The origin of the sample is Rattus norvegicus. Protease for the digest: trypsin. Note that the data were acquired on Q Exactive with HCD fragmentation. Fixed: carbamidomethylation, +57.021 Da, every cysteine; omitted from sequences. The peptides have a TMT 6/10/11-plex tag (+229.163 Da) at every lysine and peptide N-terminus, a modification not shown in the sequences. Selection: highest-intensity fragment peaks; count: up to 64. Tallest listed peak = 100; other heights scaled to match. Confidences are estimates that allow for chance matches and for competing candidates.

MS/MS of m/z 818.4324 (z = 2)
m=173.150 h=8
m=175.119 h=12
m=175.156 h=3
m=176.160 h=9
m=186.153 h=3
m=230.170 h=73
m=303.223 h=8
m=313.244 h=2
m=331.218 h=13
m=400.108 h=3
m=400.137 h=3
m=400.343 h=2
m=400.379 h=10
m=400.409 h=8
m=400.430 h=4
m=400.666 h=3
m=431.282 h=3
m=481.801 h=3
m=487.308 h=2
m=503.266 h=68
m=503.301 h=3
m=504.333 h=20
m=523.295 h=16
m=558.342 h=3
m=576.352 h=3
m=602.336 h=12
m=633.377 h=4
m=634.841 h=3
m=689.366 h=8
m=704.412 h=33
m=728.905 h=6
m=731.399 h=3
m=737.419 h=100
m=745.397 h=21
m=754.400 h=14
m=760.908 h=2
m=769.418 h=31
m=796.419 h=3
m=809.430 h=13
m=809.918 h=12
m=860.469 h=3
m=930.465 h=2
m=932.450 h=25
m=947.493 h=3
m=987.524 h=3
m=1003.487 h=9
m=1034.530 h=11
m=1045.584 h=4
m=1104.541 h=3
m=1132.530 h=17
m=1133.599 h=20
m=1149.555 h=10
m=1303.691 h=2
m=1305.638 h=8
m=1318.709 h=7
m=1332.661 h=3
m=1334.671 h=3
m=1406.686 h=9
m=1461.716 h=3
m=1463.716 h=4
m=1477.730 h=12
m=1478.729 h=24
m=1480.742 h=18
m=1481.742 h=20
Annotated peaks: {"504.333": "y2", "633.377": "y3", "704.412": "y4", "947.493": "y6", "1034.530": "y7", "1133.599": "y8", "1305.638": "y10", "331.218": "b1", "503.266": "b3", "602.336": "b4", "689.366": "b5", "932.450": "b7", "1003.487": "b8", "1132.530": "b9", "745.397": "b10(2+)", "487.308": "y2-NH3", "930.465": "y6-NH3", "303.223": "a1", "1104.541": "a9", "809.430": "p-H2O(2+)", "809.918": "p-NH3(2+)", "558.342": "internal AEK", "230.170": "tag ion"}
ID: TGDVSQDAEKQ
Confidence: confident, 99%
Runners-up: none close
Modified residues: only the fixed ones; Elemental formula: C62[13C]8H116N16[15N]2O26; Monoisotopic mass: 1634.8517 Da; Precursor error: -0.9 ppm; Share of listed intensity explained: 51%; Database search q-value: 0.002; Observed mass: 1634.850 Da; Stretches of unproven order: G2-D3, Q6-D7